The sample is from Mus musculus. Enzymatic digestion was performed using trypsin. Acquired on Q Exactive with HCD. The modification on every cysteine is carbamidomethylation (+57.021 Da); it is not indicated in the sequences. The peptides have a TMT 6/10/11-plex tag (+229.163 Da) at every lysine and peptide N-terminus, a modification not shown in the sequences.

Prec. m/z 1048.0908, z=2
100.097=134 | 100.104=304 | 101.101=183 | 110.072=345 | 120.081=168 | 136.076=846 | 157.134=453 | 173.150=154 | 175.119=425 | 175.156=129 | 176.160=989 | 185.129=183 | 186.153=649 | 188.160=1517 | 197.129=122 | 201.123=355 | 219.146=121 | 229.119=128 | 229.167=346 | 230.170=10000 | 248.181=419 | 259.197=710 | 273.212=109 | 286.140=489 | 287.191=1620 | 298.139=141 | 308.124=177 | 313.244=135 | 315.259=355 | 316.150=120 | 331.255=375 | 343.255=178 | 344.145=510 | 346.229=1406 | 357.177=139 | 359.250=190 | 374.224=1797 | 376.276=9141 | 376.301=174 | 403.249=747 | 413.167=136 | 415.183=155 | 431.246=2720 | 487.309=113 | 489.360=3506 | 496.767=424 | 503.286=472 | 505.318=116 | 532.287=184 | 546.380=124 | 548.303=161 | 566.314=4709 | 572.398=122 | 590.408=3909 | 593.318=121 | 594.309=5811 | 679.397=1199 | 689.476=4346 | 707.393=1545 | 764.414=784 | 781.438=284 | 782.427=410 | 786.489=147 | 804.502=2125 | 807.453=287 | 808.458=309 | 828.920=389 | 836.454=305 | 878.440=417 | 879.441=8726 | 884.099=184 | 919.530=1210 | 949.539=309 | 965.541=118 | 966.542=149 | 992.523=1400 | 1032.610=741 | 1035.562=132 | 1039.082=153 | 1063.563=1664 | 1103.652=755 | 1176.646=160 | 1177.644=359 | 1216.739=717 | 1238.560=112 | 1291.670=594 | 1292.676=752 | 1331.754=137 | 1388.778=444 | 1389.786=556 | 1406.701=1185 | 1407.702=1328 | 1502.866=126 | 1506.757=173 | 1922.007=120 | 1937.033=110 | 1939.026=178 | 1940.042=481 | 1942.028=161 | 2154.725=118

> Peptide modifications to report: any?
No, there is none to report.

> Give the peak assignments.
136.076 = Imm-Y, 157.134 = internal IA-CO, 185.129 = internal IA, 201.123 = internal VT, 229.119 = internal DI, 230.170 = whole tag, 259.197 = a1+, 286.140 = internal LGD, 287.191 = b1+, 298.139 = internal DVT-H2O, 308.124 = internal SGY, 316.150 = internal DVT, 344.145 = internal IDD, 346.229 = a2+, 357.177 = internal GDIA, 359.250 = y1-NH3+, 374.224 = b2+, 376.276 = y1+, 403.249 = a3+, 415.183 = internal AIDD, 431.246 = b3+, 489.360 = y2+, 566.314 = a4+, 572.398 = y3-H2O+, 590.408 = y3+, 594.309 = b4+, 679.397 = a5+, 689.476 = y4+, 707.393 = b5+, 764.414 = b6+, 786.489 = y5-H2O+, 804.502 = y5+, 879.441 = b7+, 919.530 = y6+, 992.523 = b8+, 1032.610 = y7+, 1035.562 = a9+, 1039.082 = parent-H2O++, 1063.563 = b9+, 1103.652 = y8+, 1176.646 = b10+, 1216.739 = y9+, 1291.670 = b11+, 1292.676 = b11+ iso1, 1331.754 = y10+, 1388.778 = y11+, 1389.786 = y11+ iso1, 1406.701 = b12+, 1407.702 = b12+ iso1

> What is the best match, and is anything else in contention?
GSGYLGDIAIDDVTLK, 0.99